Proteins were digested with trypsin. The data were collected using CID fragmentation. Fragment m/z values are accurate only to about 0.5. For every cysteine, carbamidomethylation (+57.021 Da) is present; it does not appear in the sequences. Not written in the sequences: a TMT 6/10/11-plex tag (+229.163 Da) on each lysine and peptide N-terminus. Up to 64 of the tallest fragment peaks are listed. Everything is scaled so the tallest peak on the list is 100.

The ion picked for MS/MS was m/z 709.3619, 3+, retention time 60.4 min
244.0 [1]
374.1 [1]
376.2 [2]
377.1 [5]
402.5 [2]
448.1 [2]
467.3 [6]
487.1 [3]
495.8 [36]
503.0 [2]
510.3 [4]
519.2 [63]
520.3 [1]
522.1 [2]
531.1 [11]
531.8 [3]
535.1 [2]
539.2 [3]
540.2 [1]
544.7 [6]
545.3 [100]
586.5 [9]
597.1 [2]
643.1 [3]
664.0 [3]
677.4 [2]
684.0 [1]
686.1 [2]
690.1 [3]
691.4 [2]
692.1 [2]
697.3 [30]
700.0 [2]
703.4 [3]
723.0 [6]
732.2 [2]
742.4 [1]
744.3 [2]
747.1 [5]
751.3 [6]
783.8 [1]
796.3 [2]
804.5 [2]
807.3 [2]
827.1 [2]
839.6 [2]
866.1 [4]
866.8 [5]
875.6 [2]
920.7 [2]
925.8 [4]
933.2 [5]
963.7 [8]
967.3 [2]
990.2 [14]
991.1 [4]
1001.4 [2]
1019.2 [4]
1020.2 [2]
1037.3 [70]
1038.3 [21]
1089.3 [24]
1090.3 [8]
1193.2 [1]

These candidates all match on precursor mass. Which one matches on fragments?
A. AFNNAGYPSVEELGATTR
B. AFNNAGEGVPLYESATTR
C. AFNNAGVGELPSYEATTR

Selected: B, AFNNAGEGVPLYESATTR. Count of matched b and y ions: 9 for A, 16 for B and 10 for C.

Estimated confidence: 0.99
Fragment assignments: {"377.1": "y3", "495.8": "b8++", "519.2": "y9++", "545.3": "b9++", "664.0": "y6", "690.1": "y13++", "747.1": "b5", "925.8": "b16++", "933.2": "b7", "990.2": "b8", "991.1": "b8 13C", "1037.3": "y9", "1038.3": "y9 13C", "1089.3": "b9", "1090.3": "b9 13C"}